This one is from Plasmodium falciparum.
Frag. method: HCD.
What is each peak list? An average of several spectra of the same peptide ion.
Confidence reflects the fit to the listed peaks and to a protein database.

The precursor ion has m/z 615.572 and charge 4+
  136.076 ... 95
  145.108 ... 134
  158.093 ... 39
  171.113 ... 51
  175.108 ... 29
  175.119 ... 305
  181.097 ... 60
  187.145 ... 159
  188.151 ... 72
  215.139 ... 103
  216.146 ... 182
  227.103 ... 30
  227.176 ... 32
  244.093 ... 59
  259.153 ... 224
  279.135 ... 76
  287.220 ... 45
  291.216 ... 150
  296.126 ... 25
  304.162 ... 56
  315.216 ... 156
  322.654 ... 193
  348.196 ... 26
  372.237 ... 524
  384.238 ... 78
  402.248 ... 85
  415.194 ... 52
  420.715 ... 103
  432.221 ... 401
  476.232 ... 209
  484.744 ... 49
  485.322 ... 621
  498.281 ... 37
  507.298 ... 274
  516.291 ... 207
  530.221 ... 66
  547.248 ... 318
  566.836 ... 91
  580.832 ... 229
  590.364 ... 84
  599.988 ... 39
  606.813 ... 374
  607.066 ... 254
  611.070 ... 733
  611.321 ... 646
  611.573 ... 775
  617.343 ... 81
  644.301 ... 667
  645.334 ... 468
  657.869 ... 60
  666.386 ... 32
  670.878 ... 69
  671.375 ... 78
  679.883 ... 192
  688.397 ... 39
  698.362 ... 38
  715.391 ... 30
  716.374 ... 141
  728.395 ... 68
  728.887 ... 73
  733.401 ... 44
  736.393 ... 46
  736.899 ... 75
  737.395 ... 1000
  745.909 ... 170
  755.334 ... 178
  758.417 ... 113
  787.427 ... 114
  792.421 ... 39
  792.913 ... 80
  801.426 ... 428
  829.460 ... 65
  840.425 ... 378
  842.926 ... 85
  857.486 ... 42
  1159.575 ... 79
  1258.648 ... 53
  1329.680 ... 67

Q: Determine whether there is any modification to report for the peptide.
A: Yes, the following: an iTRAQ 4-plex tag on the N-terminus.

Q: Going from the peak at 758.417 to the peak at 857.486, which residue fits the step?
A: A gap of 99.069 fits valine (V), residue mass 99.068.

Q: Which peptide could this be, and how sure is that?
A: [iTRAQ4plex]-AVSNEIVRFPTDQLTPDQER (99%)

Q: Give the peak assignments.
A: y1 175.12, y2 304.16, y3 432.22, y4 547.25, y5 644.30, y5++ 322.65, b1 216.15, b2 315.22, b3 402.25, b4 516.29, b5 645.33, b6 758.42, b7 857.49, b8++ 507.30, b9++ 580.83, b11++ 679.88, b12++ 737.40, b13++ 801.43, y1-NH3 158.09, y3-NH3 415.19, y4-NH3 530.22, y7-H2O++ 420.72, y8-H2O++ 484.74, y14-NH3++ 842.93, b3-H2O 384.24, b4-H2O 498.28, b11-H2O++ 670.88, b11-NH3++ 671.38, b12-H2O++ 728.40, b12-NH3++ 728.89, b13-H2O++ 792.42, b13-NH3++ 792.91, a1 188.15, a2 287.22, a5 617.34, prec-H2O++++ 611.07, prec-NH3++++ 611.32, internal LT-CO 187.15, internal LT 215.14, internal NE 244.09, cleaved tag 145.11, prec-NH3++++ 13C 611.57

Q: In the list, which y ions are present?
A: y1, y2, y3, y4 and y5.

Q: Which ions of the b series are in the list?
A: b1, b2, b3, b4, b5, b6, b7, b8, b9, b11, b12 and b13.